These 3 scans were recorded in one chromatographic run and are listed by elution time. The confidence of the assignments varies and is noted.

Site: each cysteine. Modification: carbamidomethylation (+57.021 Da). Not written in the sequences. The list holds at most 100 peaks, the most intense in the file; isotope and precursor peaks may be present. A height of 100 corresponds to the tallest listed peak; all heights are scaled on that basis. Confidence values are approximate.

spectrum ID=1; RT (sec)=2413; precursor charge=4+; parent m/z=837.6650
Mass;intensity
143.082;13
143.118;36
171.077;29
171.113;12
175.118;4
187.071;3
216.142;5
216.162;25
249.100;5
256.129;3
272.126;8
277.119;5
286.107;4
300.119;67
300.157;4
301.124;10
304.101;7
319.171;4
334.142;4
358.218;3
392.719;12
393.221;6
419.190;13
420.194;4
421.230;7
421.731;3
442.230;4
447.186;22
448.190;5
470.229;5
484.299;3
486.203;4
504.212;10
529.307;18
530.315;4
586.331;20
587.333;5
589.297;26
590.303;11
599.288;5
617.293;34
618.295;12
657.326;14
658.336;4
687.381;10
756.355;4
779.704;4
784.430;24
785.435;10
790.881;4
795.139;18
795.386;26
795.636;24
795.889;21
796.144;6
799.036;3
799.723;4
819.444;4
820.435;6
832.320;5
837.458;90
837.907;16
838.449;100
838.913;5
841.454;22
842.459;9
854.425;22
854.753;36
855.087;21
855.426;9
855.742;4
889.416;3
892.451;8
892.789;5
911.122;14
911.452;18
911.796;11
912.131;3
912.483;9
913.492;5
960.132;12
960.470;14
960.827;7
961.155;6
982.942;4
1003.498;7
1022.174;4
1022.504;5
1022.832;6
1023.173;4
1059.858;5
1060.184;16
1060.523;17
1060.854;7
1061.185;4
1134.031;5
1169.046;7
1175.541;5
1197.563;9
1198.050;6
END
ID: GIP[+15.9949]GEFGLP[+15.9949]GP[+15.9949]AGARGERGPP[+15.9949]GESGAAGPTGPIGSR (0.25) or GIP[+15.9949]GEFGLP[+15.9949]GPAGARGERGP[+15.9949]P[+15.9949]GESGAAGPTGPIGSR (0.15)
Too few site-determining ions to place the modification firmly.
Ions assigned (top candidate):
m/z 175.118: y1 +R
m/z 319.171: y3 +GS
m/z 529.307: y5 +PI
m/z 586.331: y6 +G
m/z 687.381: y7 +T
m/z 784.430: y8 +P
m/z 392.719: y8++
m/z 841.454: y9 +G
m/z 421.230: y9++
m/z 912.483: y10 +A
m/z 657.326: y15++
m/z 790.881: y18++ +GPP[+15.9949]
m/z 854.425: y28+++
m/z 911.122: y30+++ +GL
m/z 960.132: y31+++ +F
m/z 1022.174: y33+++ +GE
m/z 1059.858: y34+++ +P[+15.9949]
m/z 795.139: y34++++
m/z 171.113: b2 +GI
m/z 470.229: b5 +P[+15.9949]GE
m/z 617.293: b6 +F
m/z 599.288: b6-H2O
m/z 143.118: a2
m/z 442.230: a5
m/z 589.297: a6
m/z 256.129: GPT internal
m/z 300.119: P[+15.9949]GE internal
m/z 334.142: GEF internal
m/z 447.186: P[+15.9949]GEF internal
m/z 504.212: P[+15.9949]GEFG internal
m/z 301.124: P[+15.9949]GE internal isotope
m/z 393.221: y8++ isotope
m/z 421.731: y9++ isotope
m/z 448.190: P[+15.9949]GEF internal isotope
m/z 530.315: y5 isotope
m/z 587.333: y6 isotope
m/z 590.303: a6 isotope
m/z 618.295: b6 isotope
m/z 785.435: y8 isotope
m/z 795.386: y34++++ isotope
m/z 795.636: y34++++ 2nd isotope
m/z 795.889: y34++++ 3rd isotope
m/z 842.459: y9 isotope
m/z 854.753: y28+++ isotope
m/z 855.087: y28+++ 2nd isotope
m/z 855.426: y28+++ 3rd isotope
m/z 911.452: y30+++ isotope
m/z 913.492: y10 isotope
m/z 960.470: y31+++ isotope
m/z 1022.504: y33+++ isotope
m/z 1022.832: y33+++ 2nd isotope
m/z 1023.173: y33+++ 3rd isotope
m/z 1060.184: y34+++ isotope
m/z 1060.523: y34+++ 2nd isotope
m/z 1060.854: y34+++ 3rd isotope

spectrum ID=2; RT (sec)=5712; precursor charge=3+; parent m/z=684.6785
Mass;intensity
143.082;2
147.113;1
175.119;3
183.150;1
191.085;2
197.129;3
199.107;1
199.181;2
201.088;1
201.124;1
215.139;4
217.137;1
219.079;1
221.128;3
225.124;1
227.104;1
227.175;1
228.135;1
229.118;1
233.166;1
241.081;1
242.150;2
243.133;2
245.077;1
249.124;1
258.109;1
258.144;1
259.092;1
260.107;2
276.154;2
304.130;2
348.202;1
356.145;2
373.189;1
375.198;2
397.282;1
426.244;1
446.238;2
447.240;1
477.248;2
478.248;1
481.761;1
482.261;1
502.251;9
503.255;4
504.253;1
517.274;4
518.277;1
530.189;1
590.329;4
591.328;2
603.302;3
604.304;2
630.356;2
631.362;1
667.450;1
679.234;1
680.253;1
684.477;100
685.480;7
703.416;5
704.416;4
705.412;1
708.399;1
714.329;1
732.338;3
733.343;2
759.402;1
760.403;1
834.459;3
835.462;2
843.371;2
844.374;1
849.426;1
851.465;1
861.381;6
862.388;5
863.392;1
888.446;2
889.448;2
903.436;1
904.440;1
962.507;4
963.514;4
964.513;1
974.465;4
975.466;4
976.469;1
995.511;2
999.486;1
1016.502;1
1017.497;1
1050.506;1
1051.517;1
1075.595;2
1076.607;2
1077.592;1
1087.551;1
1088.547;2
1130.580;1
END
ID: EIEDIVEDITADYIREK as its M+1 isotope (0.60)
Ions assigned:
m/z 147.113: y1 +K
m/z 276.154: y2 +E
m/z 708.399: y5 +YIR
m/z 995.511: y8 +TAD
m/z 243.133: b2 +EI
m/z 888.446: b15++
m/z 258.144: y2-H2O
m/z 603.302: y10-H2O++
m/z 225.124: b2-H2O
m/z 215.139: a2

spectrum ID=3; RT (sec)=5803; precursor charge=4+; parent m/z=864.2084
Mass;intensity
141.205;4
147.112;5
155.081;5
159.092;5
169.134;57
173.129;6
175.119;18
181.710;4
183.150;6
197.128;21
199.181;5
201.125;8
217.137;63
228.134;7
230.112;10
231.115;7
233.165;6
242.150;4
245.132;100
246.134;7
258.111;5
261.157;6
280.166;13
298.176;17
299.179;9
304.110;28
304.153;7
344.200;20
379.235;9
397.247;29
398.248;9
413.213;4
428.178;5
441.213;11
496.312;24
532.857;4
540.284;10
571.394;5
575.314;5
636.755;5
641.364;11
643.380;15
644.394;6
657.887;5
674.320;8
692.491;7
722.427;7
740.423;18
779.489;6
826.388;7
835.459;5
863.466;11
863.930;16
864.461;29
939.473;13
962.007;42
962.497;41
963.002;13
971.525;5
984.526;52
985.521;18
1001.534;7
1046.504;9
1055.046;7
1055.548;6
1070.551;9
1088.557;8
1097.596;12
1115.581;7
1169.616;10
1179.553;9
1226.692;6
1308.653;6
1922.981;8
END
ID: LMVPVTVVFTQESVPLDDQEKLPFTVVHER as its M+1 isotope (0.90)
Protein's organism: Bos taurus | Stretches of unproven order: L1-M2, P4-T6, V8-E12, S13-V14, P15-K21, P23-V26, H28-E29
Ions assigned:
m/z 175.119: y1 +R
m/z 441.213: y3 +HE
m/z 540.284: y4 +V
m/z 984.526: y8
m/z 1097.596: y9 +L
m/z 1922.981: y16
m/z 962.007: y16++
m/z 1055.046: y18++ +SV
m/z 245.132: b2 +LM
m/z 344.200: b3 +V
m/z 641.364: b6 +PVT
m/z 740.423: b7 +V
m/z 722.427: b7-H2O
m/z 1169.616: b21-H2O++
m/z 217.137: a2
m/z 169.134: VP-CO internal
m/z 197.128: VP internal
m/z 230.112: TQ internal
m/z 231.115: MV internal
m/z 280.166: PVT-H2O internal
m/z 298.176: PVT internal
m/z 496.312: PVTVV internal
m/z 643.380: PVTVVF internal
m/z 246.134: b2 isotope
m/z 1055.548: y18++ isotope

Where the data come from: In terms of species, the sample is from Bos taurus. The study asks how an enhanced plane of nutrition in early life affects the anterior pituitary proteome of heifer calves. Calves were fed a high or moderate plane of nutrition from 3 to 21 weeks of age. Anterior pituitary tissue was then harvested for label-free proteomics. Experimental condition: material: anterior pituitary; time: 21 weeks of age. Protease: trypsin. Run on Q Exactive HF, fragmented with HCD.